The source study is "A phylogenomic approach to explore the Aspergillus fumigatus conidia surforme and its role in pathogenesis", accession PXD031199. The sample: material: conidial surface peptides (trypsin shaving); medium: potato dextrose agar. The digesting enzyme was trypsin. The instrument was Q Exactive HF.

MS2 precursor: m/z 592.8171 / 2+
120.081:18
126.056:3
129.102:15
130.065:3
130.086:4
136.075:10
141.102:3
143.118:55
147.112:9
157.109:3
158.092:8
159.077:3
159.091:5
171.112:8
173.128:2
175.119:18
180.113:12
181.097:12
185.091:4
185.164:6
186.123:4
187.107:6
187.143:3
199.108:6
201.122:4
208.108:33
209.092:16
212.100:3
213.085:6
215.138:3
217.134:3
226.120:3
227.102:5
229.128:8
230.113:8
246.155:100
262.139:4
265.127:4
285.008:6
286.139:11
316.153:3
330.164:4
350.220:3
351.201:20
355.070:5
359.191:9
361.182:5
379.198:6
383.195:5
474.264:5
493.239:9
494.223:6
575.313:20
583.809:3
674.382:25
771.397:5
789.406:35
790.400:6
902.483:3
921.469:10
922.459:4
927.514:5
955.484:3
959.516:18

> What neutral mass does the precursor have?
1183.620 Da, calculated as (m/z − 1.00728) × 2.

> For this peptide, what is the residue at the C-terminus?
That is arginine (R).

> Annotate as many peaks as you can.
246.155 is y2, 143.118 is internal-GI-CO, 789.406 is y7, 208.108 is b2-H2O, 674.382 is y6, 575.313 is y5, 175.119 is y1, 959.516 is y9, 209.092 is b2-NH3, 286.139 is internal-GID, 921.469 is b9-H2O, 493.239 is b5-H2O, 229.128 is y2-NH3, 158.092 is y1-NH3, 171.112 is internal-GI, 379.198 is b4-NH3, 494.223 is b5-NH3, 361.182 is y3, 474.264 is y4, 771.397 is y7-H2O, 265.127 is b3-H2O, 922.459 is b9-NH3, 330.164 is internal-TLD, 201.122 is internal-VT, 215.138 is internal-TL, 187.143 is internal-TL-CO, 902.483 is y8, 583.809 is precursor-H2O(2+), 226.120 is b2, 157.109 is y1-H2O, 173.128 is internal-VT-CO

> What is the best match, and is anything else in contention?
QPGIDVTLDAR, 99%